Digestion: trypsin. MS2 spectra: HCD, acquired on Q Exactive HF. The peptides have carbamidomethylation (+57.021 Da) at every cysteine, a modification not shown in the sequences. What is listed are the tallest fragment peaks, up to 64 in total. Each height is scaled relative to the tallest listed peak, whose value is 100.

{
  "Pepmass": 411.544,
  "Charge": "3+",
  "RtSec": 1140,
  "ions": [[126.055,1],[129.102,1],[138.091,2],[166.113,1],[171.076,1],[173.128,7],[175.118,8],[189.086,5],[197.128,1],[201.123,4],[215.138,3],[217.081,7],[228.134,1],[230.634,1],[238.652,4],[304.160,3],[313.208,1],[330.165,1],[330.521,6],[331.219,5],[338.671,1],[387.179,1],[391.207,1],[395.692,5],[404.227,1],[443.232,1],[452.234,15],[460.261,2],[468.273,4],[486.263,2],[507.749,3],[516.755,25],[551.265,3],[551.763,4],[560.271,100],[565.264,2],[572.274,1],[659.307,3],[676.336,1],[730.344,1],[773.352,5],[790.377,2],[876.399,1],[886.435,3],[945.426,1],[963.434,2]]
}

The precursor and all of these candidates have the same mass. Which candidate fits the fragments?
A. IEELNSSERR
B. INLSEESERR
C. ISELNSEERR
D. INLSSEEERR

Choice C, ISELNSEERR. Looking at matched b and y ions, we get 7 for A, 10 for B, 14 for C and 8 for D.

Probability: 0.99
Ion assignments: {"175.118": "y1", "331.219": "y2", "166.113": "y2++", "460.261": "y3", "230.634": "y3++", "676.336": "y5", "338.671": "y5++", "790.377": "y6", "395.692": "y6++", "452.234": "y7++", "516.755": "y8++", "560.271": "y9++", "201.123": "b2", "330.165": "b3", "313.208": "y2-H2O", "443.232": "y3-NH3", "572.274": "y4-NH3", "659.307": "y5-NH3", "387.179": "y6-NH3++", "886.435": "y7-NH3", "507.749": "y8-H2O++", "551.265": "y9-H2O++", "551.763": "y9-NH3++", "173.128": "a2", "189.086": "internal-SE-CO", "217.081": "internal-SE", "228.134": "internal-LN"}